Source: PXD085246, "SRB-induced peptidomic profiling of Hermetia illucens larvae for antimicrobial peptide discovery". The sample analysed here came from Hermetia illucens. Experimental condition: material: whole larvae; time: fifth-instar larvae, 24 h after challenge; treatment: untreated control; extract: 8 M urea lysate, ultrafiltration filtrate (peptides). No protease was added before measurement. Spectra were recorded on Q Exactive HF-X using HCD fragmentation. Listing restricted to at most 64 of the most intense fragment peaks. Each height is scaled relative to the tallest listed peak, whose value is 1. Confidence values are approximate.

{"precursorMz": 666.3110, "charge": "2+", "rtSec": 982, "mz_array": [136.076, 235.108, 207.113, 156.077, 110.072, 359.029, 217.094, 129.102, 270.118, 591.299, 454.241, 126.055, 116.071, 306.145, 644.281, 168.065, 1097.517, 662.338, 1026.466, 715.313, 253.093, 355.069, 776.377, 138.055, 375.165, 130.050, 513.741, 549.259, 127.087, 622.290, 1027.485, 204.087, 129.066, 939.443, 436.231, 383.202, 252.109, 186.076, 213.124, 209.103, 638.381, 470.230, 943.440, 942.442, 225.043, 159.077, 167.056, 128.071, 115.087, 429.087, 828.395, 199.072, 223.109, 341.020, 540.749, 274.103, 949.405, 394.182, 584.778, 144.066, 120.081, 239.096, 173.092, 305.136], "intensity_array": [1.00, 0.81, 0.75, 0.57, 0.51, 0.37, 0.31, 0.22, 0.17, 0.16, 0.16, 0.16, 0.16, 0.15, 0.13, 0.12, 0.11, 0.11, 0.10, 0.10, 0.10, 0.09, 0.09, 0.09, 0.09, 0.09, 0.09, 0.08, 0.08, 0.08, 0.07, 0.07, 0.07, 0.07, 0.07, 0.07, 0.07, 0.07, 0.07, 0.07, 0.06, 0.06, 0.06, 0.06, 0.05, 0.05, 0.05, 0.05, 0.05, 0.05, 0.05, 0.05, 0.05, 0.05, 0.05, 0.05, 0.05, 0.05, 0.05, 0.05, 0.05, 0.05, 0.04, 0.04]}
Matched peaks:
| m/z | ion |
|---|---|
| 156.077 | y1 +H |
| 270.118 | y2 +N |
| 383.202 | y3 +I |
| 454.241 | y4 +A |
| 591.299 | y5 +H |
| 662.338 | y6 +A |
| 776.377 | y7 +N |
| 939.443 | y8 +Y |
| 470.230 | y8++ |
| 1026.466 | y9 +S |
| 513.741 | y9++ |
| 1097.517 | y10 +A |
| 549.259 | y10++ |
| 584.778 | y11++ +A |
| 235.108 | b2 +YA |
| 306.145 | b3 +A |
| 252.109 | y2-H2O |
| 253.093 | y2-NH3 |
| 436.231 | y4-H2O |
| 540.749 | y10-NH3++ |
| 217.094 | b2-H2O |
| 375.165 | b4-H2O |
| 207.113 | a2 |
| 159.077 | int AS |
| 209.103 | int AH |
| 394.182 | int NAHA |
| 110.072 | imm H |
| 136.076 | imm Y |
Sequence: YAASYNAHAINH
Confidence: 99%
Intensity explained: 67%; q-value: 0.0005; Protein's organism: Hermetia illucens; Neutral mass: 1330.607 Da